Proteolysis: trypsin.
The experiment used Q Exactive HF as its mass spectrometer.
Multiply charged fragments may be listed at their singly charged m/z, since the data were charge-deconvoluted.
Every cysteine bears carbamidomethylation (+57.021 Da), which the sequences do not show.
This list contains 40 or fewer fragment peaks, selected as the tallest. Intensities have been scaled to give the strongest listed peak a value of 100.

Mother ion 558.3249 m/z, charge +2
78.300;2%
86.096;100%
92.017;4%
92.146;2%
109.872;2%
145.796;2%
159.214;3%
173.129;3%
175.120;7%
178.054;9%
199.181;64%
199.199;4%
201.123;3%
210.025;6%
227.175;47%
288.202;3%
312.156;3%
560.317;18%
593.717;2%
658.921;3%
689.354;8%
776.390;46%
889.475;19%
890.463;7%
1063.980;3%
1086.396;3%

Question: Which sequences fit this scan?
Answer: LLISEGNTLR
Reliability: 0.99

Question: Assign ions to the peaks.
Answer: {"175.120": "y1", "288.202": "y2", "560.317": "y5", "689.354": "y6", "776.390": "y7", "889.475": "y8", "227.175": "b2", "199.181": "a2", "173.129": "int. IS-CO", "201.123": "int. IS", "86.096": "imm L/I"}

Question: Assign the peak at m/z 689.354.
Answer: The ion y6 gives the peak at m/z 689.354; it corresponds to the last 6 residues (EGNTLR), charge 1+.

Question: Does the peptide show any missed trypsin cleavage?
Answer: Zero missed sites.

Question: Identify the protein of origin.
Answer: Immunoglobulin kappa variable 17-121 (Igkv17-121, A0A0G2JFA8), residues 68 to 77; the same sequence is also encoded elsewhere (other genes: 1).

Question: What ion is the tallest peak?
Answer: The signal at m/z 86.096 corresponds to imm L/I, namely the immonium ion of leucine or isoleucine.